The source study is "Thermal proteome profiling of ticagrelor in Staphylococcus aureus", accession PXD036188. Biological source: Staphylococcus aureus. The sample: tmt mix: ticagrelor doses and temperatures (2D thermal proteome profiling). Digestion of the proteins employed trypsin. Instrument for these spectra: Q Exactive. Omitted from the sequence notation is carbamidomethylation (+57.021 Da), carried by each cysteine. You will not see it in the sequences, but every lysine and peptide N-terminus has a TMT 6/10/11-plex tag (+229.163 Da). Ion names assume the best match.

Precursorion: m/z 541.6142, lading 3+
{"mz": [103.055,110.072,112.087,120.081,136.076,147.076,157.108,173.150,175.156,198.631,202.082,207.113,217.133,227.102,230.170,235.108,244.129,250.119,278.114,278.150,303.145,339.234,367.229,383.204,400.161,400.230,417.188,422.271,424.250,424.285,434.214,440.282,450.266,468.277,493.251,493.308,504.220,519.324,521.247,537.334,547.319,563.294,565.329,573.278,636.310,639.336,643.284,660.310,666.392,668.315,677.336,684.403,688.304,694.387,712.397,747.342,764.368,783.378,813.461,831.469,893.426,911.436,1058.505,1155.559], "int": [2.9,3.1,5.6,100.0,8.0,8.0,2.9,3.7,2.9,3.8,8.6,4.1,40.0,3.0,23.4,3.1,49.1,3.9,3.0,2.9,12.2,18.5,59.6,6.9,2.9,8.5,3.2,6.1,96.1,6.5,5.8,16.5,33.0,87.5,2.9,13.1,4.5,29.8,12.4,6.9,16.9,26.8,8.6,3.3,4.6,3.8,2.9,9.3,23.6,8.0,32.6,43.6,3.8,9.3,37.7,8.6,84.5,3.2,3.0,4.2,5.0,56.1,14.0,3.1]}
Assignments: y(1) = 147.076, y(2) = 244.129, y(3) = 400.230, y(4) = 563.294, y(5) = 677.336, y(6) = 764.368, y(7) = 911.436, y(8) = 1058.505, y(9) = 1155.559, b(1) = 367.229, b(2) = 468.277, b(3) = 565.329, b(4) = 712.397, y(2)-NH3 = 227.102, y(3)-NH3 = 383.204, y(5)-NH3 = 660.310, y(6)-NH3 = 747.342, y(7)-H2O = 893.426, y(8)-NH3++ = 521.247, b(2)-H2O = 450.266, b(3)-H2O = 547.319, b(4)-H2O = 694.387, a(1) = 339.234, a(2) = 440.282, a(3) = 537.334, a(4) = 684.403, internal SN = 202.082, internal FS-CO = 207.113, internal FS = 235.108, internal NY-CO = 250.119, internal NY = 278.114, internal NYR = 434.214, Imm-H = 110.072, Imm-R-NH3 = 112.087, Imm-F = 120.081, Imm-Y = 136.076, cleaved tag = 230.170
Ranked matches:
1. HTPFFSNYRPQ (very strong)
Mass error: +0.2 ppm
Share of listed intensity explained: 74%
Bond coverage: 10 of 10
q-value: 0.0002
Protein: Elongation factor Tu (tuf, P64028)
Position in protein: 320-330
Measured neutral mass: 1621.821 Da
Order not shown by the fragments: none